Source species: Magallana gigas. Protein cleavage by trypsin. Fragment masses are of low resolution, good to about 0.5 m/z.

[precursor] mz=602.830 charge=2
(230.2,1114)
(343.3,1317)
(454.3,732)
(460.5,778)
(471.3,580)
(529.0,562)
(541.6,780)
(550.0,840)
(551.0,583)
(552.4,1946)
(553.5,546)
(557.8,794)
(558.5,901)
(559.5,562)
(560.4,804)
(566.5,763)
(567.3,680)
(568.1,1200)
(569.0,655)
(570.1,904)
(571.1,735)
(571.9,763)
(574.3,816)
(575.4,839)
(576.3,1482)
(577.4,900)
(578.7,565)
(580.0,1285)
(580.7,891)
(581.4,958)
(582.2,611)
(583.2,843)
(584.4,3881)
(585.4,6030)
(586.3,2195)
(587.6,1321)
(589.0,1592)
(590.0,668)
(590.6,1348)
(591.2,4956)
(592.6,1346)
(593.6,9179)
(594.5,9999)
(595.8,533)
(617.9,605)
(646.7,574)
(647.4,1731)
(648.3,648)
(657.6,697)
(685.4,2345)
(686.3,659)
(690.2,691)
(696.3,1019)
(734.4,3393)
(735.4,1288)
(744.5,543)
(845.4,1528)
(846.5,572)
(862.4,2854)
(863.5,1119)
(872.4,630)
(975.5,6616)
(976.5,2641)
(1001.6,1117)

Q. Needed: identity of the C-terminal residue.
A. K, that is, lysine.

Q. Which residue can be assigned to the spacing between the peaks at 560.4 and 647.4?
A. A residue mass of 87.0, that of serine (S), matches the observed gap of 87.0.

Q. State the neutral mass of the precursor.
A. 1203.645 Da [(m/z − 1.00728) × 2].

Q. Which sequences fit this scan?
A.
1. TKLQSSVQEGK (confidence 99%)

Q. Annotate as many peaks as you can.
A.
230.2	b(2)+
343.3	b(3)+
454.3	b(4)-NH3+
471.3	b(4)+
552.4	y(10)++
558.5	b(5)+
560.4	y(5)+
593.6	prec-H2O++
647.4	y(6)+
648.3	y(6)+ isotope
734.4	y(7)+
735.4	y(7)+ isotope
744.5	b(7)+
845.4	y(8)-NH3+
846.5	y(8)-NH3+ isotope
862.4	y(8)+
863.5	y(8)+ isotope
872.4	b(8)+
975.5	y(9)+
976.5	y(9)+ isotope
1001.6	b(9)+

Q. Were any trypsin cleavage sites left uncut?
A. 1 (after K2).